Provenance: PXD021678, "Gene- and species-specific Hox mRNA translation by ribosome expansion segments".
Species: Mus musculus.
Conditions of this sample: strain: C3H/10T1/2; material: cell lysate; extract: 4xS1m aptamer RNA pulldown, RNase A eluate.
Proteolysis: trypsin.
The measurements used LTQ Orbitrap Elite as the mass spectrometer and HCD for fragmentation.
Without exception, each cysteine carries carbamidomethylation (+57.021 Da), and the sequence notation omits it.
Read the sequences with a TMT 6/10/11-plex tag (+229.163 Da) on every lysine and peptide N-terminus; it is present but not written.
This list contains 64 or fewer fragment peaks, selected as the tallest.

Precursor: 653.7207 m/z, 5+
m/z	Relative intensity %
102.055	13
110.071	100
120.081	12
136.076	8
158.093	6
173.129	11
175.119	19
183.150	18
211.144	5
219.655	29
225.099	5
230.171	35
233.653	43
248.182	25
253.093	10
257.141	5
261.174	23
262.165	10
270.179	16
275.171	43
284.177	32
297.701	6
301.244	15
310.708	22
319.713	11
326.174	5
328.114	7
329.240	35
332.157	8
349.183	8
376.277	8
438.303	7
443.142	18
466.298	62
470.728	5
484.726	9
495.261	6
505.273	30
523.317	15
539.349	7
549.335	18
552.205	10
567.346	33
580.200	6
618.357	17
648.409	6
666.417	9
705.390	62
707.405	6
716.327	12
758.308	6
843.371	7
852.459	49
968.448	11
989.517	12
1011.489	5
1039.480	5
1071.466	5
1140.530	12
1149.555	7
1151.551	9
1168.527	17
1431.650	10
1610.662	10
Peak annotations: y(1) +R = 175.12; y(3) +SS = 349.18; y(5) +GV = 505.27; y(6) +I = 618.36; y(7) +S = 705.39; y(8) +F = 852.46; y(9) +H = 989.52; y(9)++ = 495.26; y(13) = 1431.65; y(13)++ = 716.33; b(1) +V = 329.24; b(2) +H = 466.30; b(2)++ = 233.65; b(3) +T = 567.35; b(3)++ = 284.18; b(4) +V = 666.42; y(1)-NH3 = 158.09; y(3)-NH3 = 332.16; b(3)-H2O = 549.34; b(3)-H2O++ = 275.17; b(4)-H2O = 648.41; a(1) = 301.24; a(2) = 438.30; a(3) = 539.35; internal PL-CO = 183.15; internal PL = 211.14; internal DH-CO = 225.10; internal DH = 253.09; internal IGV = 270.18; internal PLD = 326.17; internal PDD = 328.11; internal PDDD = 443.14; internal PDDDH = 580.20; imm. E = 102.06; imm. H = 110.07; imm. F = 120.08; cleaved tag = 230.17
Suggested sequence: VHTVPLDARDGNEAEPDDDHFSIGVSSR [probable, 90%]
PTMs: only the fixed ones; Molecular formula: C135[13C]4H215N40[15N]O50; Bond coverage: 12 of 27; Source protein: RISC-loading complex subunit TARBP2 (Tarbp2, P97473); Residues whose order the peaks leave open: P5-E15, P16-D19, G24-V25